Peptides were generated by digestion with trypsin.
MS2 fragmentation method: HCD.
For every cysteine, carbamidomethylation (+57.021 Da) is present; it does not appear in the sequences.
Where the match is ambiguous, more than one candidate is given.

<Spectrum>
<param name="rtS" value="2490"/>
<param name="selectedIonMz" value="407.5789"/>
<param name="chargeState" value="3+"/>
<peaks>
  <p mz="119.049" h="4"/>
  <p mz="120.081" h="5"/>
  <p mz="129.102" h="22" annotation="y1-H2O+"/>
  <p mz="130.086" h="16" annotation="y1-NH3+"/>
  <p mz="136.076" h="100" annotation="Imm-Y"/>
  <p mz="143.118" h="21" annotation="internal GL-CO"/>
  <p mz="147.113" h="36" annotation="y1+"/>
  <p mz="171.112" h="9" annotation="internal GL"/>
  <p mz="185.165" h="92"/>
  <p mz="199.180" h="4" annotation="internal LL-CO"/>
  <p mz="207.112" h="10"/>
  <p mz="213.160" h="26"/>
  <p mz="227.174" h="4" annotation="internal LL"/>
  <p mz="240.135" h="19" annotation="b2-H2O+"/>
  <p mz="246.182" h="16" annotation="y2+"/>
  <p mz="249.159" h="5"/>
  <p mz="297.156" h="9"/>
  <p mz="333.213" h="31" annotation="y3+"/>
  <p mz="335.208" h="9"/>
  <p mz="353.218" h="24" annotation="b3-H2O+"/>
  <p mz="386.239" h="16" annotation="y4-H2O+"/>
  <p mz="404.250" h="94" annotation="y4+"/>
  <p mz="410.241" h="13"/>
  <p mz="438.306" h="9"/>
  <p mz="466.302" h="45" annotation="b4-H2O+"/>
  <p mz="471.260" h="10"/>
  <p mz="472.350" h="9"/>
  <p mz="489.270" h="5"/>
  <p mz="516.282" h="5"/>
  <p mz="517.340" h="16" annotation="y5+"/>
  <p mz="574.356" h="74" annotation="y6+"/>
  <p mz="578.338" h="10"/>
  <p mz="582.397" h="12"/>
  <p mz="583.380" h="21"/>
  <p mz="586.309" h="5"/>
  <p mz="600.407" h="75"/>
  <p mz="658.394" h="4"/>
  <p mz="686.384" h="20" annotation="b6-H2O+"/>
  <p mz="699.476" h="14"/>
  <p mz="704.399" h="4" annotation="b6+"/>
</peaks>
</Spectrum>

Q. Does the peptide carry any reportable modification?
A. The answer is no.

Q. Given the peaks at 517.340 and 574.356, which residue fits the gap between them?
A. Here the gap is 57.016, a match for glycine (G) with its residue mass of 57.021.

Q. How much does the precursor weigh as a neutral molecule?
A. 1219.715 Da, which is the difference m/z − 1.00728 multiplied by 3.

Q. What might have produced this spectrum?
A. EKLLYGLASVK (99%)